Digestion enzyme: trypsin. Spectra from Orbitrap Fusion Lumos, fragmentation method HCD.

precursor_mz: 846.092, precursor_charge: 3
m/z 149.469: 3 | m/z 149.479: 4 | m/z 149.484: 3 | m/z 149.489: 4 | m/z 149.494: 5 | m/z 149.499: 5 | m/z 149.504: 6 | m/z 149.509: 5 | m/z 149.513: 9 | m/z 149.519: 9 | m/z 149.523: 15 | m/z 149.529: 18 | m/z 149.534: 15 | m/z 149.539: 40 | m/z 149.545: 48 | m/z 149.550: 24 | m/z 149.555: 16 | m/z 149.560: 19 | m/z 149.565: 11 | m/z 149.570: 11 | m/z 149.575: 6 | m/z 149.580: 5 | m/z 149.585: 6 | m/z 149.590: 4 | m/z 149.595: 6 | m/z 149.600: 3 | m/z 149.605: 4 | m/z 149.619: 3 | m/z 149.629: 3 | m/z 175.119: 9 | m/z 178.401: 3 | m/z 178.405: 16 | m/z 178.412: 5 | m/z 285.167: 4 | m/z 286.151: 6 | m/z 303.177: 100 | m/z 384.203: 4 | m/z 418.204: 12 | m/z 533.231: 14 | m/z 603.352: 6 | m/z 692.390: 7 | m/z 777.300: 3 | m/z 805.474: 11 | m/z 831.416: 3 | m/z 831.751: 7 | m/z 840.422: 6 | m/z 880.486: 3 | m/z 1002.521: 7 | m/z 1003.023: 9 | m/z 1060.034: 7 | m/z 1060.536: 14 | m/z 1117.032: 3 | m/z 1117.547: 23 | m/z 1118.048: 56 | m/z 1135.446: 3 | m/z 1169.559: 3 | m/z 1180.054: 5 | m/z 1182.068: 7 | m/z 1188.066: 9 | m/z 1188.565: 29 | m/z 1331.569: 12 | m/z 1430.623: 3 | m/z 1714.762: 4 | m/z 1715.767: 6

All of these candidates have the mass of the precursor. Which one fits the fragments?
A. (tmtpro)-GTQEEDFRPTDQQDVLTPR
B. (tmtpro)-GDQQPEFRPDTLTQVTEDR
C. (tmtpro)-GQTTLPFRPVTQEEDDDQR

(C)

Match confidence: 99%
Fragment matches:
- 175.119: y1
- 285.167: y2-H2O
- 286.151: y2-NH3
- 303.177: y2
- 418.204: y3
- 533.231: y4
- 603.352: b8^2
- 692.390: b4
- 777.300: y6
- 805.474: b5
- 840.422: precursor-NH3^3
- 880.486: b13^2
- 1002.521: b15^2
- 1003.023: b15^2 isotope
- 1060.034: b16^2
- 1060.536: b16^2 isotope
- 1117.547: b17^2
- 1118.048: b17^2 isotope
- 1135.446: y9
- 1331.569: y11
- 1714.762: y14-NH3
- 1715.767: y14-NH3 isotope